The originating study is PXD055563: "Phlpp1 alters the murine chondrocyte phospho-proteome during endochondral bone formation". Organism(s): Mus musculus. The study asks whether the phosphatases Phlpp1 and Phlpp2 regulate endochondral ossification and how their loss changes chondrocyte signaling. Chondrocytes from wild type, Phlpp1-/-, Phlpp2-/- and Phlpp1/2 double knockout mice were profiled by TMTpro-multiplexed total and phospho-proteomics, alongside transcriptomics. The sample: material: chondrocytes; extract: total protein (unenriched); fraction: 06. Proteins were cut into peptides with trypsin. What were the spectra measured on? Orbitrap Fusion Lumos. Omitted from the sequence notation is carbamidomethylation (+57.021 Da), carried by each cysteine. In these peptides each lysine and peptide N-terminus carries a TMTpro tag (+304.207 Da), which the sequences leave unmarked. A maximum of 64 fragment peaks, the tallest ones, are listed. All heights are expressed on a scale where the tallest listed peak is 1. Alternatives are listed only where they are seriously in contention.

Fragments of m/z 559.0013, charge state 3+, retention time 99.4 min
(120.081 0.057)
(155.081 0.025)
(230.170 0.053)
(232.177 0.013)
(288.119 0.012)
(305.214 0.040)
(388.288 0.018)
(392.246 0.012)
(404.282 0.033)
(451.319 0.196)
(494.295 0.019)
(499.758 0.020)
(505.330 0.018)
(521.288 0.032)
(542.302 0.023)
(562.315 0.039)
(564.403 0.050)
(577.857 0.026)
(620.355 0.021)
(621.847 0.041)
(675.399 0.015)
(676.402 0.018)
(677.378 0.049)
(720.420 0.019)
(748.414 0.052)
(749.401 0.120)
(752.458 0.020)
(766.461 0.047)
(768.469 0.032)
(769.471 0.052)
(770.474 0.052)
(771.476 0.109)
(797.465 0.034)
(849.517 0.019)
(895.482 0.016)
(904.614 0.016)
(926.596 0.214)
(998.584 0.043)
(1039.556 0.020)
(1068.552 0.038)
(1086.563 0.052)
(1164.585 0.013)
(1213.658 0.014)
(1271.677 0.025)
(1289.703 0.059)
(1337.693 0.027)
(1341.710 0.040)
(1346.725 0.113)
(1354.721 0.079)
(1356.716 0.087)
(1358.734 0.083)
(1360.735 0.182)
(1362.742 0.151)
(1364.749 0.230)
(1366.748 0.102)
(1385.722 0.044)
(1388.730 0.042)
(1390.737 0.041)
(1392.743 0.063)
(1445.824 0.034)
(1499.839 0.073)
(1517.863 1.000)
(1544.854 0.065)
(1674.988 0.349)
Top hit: SEIDLNLIK with a sodium ion in place of a proton (+21.982 Da) (unlocalised)
Certainty: possible, 40%
Other candidates: none of these (possible, 60%)
Precursor neutral mass: 1673.982 Da
Assignments:
451.319: y(1)
564.403: y(2)
904.614: y(5)
577.857: y(7) 2+
392.246: b(1)
521.288: b(2)
1674.988: parent
305.214: whole tag